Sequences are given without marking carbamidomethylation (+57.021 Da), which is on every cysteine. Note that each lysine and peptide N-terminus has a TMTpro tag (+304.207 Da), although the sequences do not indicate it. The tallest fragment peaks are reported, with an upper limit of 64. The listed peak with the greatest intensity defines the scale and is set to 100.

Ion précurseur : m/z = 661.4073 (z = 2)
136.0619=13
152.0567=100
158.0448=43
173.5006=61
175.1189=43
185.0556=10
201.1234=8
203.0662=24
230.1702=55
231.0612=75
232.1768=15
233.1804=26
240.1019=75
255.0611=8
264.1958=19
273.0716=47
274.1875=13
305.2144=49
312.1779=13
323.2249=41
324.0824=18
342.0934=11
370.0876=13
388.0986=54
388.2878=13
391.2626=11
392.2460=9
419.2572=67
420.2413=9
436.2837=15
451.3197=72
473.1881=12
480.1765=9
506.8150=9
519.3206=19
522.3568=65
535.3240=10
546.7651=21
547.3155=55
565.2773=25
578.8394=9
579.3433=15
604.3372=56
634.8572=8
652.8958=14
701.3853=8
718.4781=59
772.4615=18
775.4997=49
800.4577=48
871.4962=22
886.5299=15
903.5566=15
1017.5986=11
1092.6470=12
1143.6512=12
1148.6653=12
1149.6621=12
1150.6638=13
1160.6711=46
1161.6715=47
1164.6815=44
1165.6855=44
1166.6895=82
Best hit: NQGPVAK
Assignment confidence: near certain
Modified residues: only the fixed ones; Monoisotopic mass: 1320.8011 Da; Mass error: -0.8 ppm; Intensity explained: 33%; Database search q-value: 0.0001; Organism: Rattus norvegicus; Neutral mass: 1320.800 Da
Peak annotations:
136.0619=13 <unknown>
152.0567=100 <unknown>
158.0448=43 <unknown>
173.5006=61 <unknown>
175.1189=43 <unknown>
185.0556=10 <unknown>
201.1234=8 <unknown>
203.0662=24 <unknown>
230.1702=55 <unknown>
231.0612=75 <unknown>
232.1768=15 <unknown>
233.1804=26 <unknown>
240.1019=75 <unknown>
255.0611=8 <unknown>
264.1958=19 <unknown>
273.0716=47 <unknown>
274.1875=13 <unknown>
305.2144=49 <cleaved tag>
312.1779=13 <unknown>
323.2249=41 <unknown>
324.0824=18 <unknown>
342.0934=11 <unknown>
370.0876=13 <unknown>
388.0986=54 <unknown>
388.2878=13 <unknown>
391.2626=11 <a1>
392.2460=9 <unknown>
419.2572=67 <b1>
420.2413=9 <unknown>
436.2837=15 <unknown>
451.3197=72 <y1>
473.1881=12 <unknown>
480.1765=9 <unknown>
506.8150=9 <unknown>
519.3206=19 <a2>
522.3568=65 <y2>
535.3240=10 <unknown>
546.7651=21 <unknown>
547.3155=55 <b2>
565.2773=25 <unknown>
578.8394=9 <unknown>
579.3433=15 <unknown>
604.3372=56 <b3>
634.8572=8 <unknown>
652.8958=14 <parent-NH3(2+)>
701.3853=8 <b4>
718.4781=59 <y4>
772.4615=18 <a5>
775.4997=49 <y5>
800.4577=48 <b5>
871.4962=22 <b6>
886.5299=15 <y6-NH3>
903.5566=15 <y6>
1017.5986=11 <unknown>
1092.6470=12 <unknown>
1143.6512=12 <unknown>
1148.6653=12 <unknown>
1149.6621=12 <unknown>
1150.6638=13 <unknown>
1160.6711=46 <unknown>
1161.6715=47 <unknown>
1164.6815=44 <unknown>
1165.6855=44 <unknown>
1166.6895=82 <unknown>

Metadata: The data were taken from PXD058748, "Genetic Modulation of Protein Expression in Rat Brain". The sample derives from Rattus norvegicus. The sample: material: whole brain. The protein sample was treated with trypsin for digestion. Setup: Orbitrap Fusion, HCD.